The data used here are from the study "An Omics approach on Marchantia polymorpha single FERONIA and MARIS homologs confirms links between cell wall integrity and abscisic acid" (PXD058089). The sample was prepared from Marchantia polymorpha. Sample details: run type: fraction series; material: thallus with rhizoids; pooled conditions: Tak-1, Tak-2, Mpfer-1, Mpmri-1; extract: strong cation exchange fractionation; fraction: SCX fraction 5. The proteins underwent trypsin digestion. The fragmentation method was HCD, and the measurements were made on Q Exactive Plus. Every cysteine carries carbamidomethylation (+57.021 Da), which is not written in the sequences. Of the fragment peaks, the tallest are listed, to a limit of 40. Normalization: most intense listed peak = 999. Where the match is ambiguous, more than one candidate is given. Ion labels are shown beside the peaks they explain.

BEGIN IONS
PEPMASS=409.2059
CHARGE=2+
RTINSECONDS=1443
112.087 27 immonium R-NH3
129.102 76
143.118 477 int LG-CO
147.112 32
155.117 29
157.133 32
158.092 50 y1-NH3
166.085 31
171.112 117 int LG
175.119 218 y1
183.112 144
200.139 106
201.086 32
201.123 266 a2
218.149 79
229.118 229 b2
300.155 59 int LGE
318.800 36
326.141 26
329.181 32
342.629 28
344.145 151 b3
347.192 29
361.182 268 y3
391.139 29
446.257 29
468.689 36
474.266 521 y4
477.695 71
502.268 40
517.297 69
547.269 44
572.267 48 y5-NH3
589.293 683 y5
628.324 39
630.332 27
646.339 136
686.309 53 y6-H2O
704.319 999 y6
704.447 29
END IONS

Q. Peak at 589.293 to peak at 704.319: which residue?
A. The observed gap, 115.026, agrees with the residue mass of aspartate (D), 115.027.

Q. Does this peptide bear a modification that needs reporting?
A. No modifications to list.

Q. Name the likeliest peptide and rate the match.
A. IDDLGER
ID confidence: very high, 99%
Could also be: none close

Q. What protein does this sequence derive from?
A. Uncharacterized protein (Mp_3g21250, A0AAF6B364), residues 35 to 41; the same sequence is also encoded elsewhere (other genes: 1).

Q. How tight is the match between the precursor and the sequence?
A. The theoretical value, m/z 409.2061, yields a relative error of -0.6 ppm.

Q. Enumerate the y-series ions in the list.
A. y1, y3, y4, y5 and y6.